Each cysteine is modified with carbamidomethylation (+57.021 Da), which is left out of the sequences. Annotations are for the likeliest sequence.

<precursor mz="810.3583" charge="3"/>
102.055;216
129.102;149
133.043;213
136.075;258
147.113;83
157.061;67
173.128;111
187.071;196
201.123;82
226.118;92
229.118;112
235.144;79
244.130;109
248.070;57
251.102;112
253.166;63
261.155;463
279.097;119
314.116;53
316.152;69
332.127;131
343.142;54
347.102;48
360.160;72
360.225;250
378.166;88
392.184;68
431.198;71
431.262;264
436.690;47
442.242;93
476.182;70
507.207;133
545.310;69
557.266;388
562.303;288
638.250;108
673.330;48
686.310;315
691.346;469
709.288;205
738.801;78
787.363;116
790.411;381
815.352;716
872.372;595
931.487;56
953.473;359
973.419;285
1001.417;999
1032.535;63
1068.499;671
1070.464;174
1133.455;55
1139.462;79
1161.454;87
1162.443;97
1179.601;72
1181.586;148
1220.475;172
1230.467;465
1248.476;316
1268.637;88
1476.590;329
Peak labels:
y1+ 147.113
y2+ 261.155
y3+ 360.225
y4+ 431.262
y5+ 562.303
y6+ 691.346
y7+ 790.411
y8+ 953.473
y9+ 1068.499
y10+ 1181.586
y11+ 1268.637
b4+ 442.242
b5+ 557.266
b6+ 686.310
b7+ 815.352
b8+ 872.372
b8++ 436.690
b9+ 1001.417
b10+ 1161.454
b11+ 1248.476
b13+ 1476.590
b13++ 738.801
y1-H2O+ 129.102
y2-NH3+ 244.130
y6-H2O+ 673.330
b2-NH3+ 253.166
b11-H2O+ 1230.467
b20-NH3++ 1133.455
a9+ 973.419
internal SI-CO 173.128
internal EG 187.071
internal SI 201.123
internal ID 229.118
internal CS 248.070
internal DY-CO 251.102
internal DY 279.097
internal EMA-H2O 314.116
internal SID 316.152
internal EMA 332.127
internal GEC 347.102
internal VEM 360.160
internal DYV 378.166
internal IDY 392.184
internal VEMA 431.198
internal CSID 476.182
internal DYVE 507.207
immonium E 102.055
immonium C(cam) 133.043
immonium Y 136.075
Possible peptides:
- LRGDDEEGECSIDYVEMAVNK | very high, 99%
Precursor mass error: +0.3 ppm | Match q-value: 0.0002 | Neutral mass: 2428.053 Da

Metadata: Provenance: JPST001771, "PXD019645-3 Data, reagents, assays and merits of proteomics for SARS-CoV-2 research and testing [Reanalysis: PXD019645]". Sample details: material: cells. Proteolytic enzyme: trypsin. Instrument | Orbitrap Fusion Lumos.